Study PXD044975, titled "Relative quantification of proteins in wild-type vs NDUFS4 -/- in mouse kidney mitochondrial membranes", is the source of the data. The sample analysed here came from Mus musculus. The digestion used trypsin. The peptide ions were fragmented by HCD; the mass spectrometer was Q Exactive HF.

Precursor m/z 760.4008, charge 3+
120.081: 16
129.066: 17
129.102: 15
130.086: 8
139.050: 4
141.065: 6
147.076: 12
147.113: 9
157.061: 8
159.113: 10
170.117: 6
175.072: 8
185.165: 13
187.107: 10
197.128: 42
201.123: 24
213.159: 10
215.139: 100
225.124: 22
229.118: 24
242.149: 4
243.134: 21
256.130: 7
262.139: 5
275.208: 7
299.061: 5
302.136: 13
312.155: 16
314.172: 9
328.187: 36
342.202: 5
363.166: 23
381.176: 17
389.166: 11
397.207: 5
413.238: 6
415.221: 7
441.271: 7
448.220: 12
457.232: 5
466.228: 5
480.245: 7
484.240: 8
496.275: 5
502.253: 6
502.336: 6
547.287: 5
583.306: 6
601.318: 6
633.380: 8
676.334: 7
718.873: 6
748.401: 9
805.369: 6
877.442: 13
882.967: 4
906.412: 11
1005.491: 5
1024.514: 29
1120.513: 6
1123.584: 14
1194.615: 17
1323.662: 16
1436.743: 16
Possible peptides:
  ELSSVDLVIEAVFEDMNLKK - 99%
Modified residues: none
Calculated monoisotopic mass: 2278.1767 Da
Precursor error: +1.7 ppm
Cleavages seen: 12 of 19
Protein match: Peroxisomal bifunctional enzyme (Ehhadh, Q9DBM2)
Species: Mus musculus
Observed mass: 2278.181 Da
Order taken from the database: E1-L2, S3-V8, N17-L18
Labelled peaks: 147.113 y1 +K, 275.208 y2 +K, 502.336 y4 +NL, 633.380 y5 +M, 748.401 y6 +D, 877.442 y7 +E, 1024.514 y8 +F, 1123.584 y9 +V, 1194.615 y10 +A, 1323.662 y11 +E, 1436.743 y12 +I, 718.873 y12^2+, 243.134 b2 +EL, 129.102 y1-18, 130.086 y1-17, 225.124 b2-18, 312.155 b3-18, 215.139 a2, 147.076 internal SS-28, 157.061 internal SS-18, 159.113 internal SV-28, 175.072 internal SS, 185.165 internal LV-28, 187.107 internal SV, 201.123 internal LS, 213.159 internal LV, 229.118 internal DL, 302.136 internal SVD, 314.172 internal IEA, 328.187 internal VDL, 342.202 internal VIE, 389.166 internal SSVD, 413.238 internal VIEA, 415.221 internal SVDL, 441.271 internal DLVI, 120.081 immonium F